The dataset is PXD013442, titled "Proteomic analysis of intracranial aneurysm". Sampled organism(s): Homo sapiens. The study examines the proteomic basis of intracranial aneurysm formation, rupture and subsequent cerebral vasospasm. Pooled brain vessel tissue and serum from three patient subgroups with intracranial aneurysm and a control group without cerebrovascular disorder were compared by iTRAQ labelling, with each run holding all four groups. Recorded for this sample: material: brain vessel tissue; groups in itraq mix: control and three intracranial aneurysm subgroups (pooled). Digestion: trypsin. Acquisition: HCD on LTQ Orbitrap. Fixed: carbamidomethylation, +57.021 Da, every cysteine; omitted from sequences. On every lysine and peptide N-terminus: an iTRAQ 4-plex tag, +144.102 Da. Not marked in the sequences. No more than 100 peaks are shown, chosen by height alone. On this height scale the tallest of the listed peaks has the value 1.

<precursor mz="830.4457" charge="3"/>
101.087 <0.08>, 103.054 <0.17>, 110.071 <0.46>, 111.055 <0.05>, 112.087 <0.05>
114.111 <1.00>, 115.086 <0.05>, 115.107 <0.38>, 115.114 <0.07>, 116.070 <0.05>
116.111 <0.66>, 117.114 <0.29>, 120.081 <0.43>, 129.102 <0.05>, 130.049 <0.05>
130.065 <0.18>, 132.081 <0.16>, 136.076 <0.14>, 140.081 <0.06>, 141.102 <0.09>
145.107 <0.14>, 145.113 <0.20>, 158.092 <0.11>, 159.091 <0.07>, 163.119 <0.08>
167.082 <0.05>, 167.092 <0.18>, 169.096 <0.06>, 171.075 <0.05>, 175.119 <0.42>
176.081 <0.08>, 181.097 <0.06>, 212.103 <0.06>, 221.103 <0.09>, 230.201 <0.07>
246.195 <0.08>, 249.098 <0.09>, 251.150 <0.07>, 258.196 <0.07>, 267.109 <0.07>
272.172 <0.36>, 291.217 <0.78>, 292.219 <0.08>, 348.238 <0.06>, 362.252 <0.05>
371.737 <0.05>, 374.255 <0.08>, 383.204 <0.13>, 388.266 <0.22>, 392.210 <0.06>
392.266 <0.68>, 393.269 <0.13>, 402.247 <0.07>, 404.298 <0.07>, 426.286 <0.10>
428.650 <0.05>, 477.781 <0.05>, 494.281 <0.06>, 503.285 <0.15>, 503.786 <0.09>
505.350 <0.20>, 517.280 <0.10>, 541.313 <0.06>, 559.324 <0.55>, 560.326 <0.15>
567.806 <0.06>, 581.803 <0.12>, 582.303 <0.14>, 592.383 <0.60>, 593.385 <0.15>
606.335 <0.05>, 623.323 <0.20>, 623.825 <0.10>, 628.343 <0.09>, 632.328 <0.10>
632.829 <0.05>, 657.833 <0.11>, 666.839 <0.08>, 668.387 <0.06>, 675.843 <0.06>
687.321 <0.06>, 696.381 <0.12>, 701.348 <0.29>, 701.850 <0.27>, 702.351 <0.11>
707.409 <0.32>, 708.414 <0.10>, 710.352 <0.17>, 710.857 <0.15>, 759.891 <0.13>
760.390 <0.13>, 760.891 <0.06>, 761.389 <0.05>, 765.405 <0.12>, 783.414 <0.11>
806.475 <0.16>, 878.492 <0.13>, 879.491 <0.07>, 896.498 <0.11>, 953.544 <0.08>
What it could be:
1. LVSN[Deamidated]HSLHETSSVFVDSLTK 99%
PTMs: deamidation on N4
Molecular formula: C104[13C]6H177N27[15N]2O36
Explained intensity: 67%
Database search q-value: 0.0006
Species: Homo sapiens
Precursor neutral mass: 2488.315 Da
Residues whose order the peaks leave open: V2-N4, S12-V13
Ions assigned: reporter = 114.111, y1 = 291.217, y2 = 392.266, reporter = 116.111, y4 = 592.383, b4 = 559.324, imm H = 110.071, imm F = 120.081, reporter = 115.107, y5 = 707.409, reporter = 117.114, b10-H2O 2+ = 623.323, y3 = 505.350, b12-H2O 2+ = 710.352, y6 = 806.475, b4 M+1 = 560.326, y4 M+1 = 593.385, b12-H2O 2+ M+1 = 710.857, b9 2+ M+1 = 582.303, b13-H2O 2+ M+1 = 760.390, b13-H2O 2+ = 759.891, b7-H2O = 878.492, y2 M+1 = 393.269, b6-H2O 2+ = 383.204, b5 = 696.381, b6-H2O = 765.405, b9 2+ = 581.803, b7 = 896.498, b6 = 783.414, b3-H2O = 426.286, b8 2+ = 517.280, b10-H2O 2+ M+1 = 623.825, y5 M+1 = 708.414, b10 2+ = 632.328, internal-HE-H2O = 249.098, b11-H2O 2+ = 666.839, y7 = 953.544, y2-H2O = 374.255, y1 M+1 = 292.219, a1 = 230.201, internal-LH = 251.150, internal-HE = 267.109, b7-H2O M+1 = 879.491, reporter = 115.114, b1 = 258.196, a5 = 668.387, b11 2+ = 675.843, b6 2+ = 392.210, b13-H2O 2+ M+2 = 760.891, b4-H2O = 541.313, b10 2+ M+1 = 632.829, b13-H2O 2+ M+3 = 761.389